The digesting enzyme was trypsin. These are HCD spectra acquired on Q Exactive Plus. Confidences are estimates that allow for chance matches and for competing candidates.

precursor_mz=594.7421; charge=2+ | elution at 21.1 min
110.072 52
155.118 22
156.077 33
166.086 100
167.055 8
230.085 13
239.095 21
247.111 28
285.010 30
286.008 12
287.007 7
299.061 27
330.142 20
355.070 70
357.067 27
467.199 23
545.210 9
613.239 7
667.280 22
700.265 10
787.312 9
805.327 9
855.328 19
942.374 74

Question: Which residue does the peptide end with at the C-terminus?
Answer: H = histidine.

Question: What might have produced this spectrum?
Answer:
1. VM[Oxidation]SGMAEHSSH, almost certain

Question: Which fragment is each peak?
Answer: imm. H = 110.072, y1 = 156.077, b2 = 247.111, y3 = 330.142, y4 = 467.199, y10++ = 545.210, y6 = 667.280, y9 = 942.374

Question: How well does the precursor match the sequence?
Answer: The computed m/z is 594.7422; the error is therefore -0.2 ppm.

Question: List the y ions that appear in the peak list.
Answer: y1, y3, y4, y6, y9 and y10.

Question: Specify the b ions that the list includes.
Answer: b2.

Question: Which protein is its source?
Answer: Copper chaperone PCu(A)C (VC_A0037, Q9KNC8), residues 140 to 150.